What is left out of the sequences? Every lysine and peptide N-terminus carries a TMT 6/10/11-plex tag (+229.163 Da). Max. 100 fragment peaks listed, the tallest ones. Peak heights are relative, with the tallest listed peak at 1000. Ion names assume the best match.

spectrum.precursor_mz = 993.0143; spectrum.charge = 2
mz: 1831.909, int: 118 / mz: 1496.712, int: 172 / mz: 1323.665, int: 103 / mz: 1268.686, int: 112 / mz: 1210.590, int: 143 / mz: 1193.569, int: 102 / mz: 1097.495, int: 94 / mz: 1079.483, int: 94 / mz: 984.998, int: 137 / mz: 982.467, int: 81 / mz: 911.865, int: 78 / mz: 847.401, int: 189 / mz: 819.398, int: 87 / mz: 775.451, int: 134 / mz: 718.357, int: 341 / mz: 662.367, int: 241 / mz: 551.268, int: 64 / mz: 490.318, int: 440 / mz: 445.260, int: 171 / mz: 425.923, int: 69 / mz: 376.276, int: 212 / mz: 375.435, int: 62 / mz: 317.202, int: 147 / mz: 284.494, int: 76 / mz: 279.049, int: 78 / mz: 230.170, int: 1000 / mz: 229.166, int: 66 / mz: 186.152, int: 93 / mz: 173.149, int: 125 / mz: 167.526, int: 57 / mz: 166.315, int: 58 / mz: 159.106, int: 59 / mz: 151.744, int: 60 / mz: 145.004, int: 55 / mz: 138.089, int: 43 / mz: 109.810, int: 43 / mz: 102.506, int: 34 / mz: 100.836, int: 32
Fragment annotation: 376.276 y_1; 490.318 y_2; 662.367 y_4; 775.451 y_5; 317.202 b_1; 445.260 b_2; 718.357 b_5; 847.401 b_6; 1097.495 b_8; 1210.590 b_9; 1323.665 b_10; 1079.483 b_8-H2O; 230.170 cleaved tag
Rank 1: SQGTDEYSLIGDNK (0.99)
PTMs: only the fixed ones
Formula: C79[13C]8H139N19[15N]2O31
Theoretical neutral mass: 1984.0155 Da
Matched intensity: 63%
Cleavages seen: 9 of 13
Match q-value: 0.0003
Observed mass: 1984.014 Da
Order not shown by the fragments: G3-D5, Y7-S8, G11-D12

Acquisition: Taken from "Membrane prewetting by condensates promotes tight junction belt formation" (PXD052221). The sample material stems from Canis lupus familiaris. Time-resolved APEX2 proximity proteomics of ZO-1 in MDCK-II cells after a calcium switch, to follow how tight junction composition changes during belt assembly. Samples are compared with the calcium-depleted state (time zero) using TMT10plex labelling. Conditions of this sample: strain: MDCK-II. Proteins were digested with trypsin. Analysis was carried out on Orbitrap Fusion Lumos.